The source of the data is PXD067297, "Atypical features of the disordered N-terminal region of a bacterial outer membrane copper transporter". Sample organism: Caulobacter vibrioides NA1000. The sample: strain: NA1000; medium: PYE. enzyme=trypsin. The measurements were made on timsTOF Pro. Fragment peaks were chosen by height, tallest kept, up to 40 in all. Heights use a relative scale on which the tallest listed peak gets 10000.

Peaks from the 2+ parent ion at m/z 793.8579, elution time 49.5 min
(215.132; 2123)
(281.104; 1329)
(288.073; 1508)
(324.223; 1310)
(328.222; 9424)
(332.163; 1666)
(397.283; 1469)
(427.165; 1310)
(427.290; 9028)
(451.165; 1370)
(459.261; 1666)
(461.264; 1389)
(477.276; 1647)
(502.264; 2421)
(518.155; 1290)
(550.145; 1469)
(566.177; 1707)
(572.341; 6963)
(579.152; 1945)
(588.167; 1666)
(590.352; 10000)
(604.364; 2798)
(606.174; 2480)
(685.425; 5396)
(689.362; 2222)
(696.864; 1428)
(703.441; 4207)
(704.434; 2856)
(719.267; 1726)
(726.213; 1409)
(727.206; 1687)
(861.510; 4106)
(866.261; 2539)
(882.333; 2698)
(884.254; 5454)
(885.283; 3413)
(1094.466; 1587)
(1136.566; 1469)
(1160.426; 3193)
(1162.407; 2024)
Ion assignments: y5 (566.177), y6 (726.213), y10 (1160.426), b3 (328.222), b4 (427.290), b5 (590.352), b6 (703.441), b8 (861.510), b10 (1136.566), y8-H2O (866.261), b5-H2O (572.341), b6-H2O (685.425)
Putative peptide: TILVYLGTC(cam)DGDME [99%]
PTMs: carbamidomethylation on C9
Theoretical neutral mass: 1585.7004 Da
Error: +0.5 ppm
Backbone bonds with an ion: 7 of 13
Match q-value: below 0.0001
Source protein: Aspartyl/glutamyl-tRNA(Asn/Gln) amidotransferase subunit B (gatB, Q9A5L1)
Organism: Caulobacter vibrioides
Observed mass: 1585.701 Da
Cleavage: one end was not made by the enzyme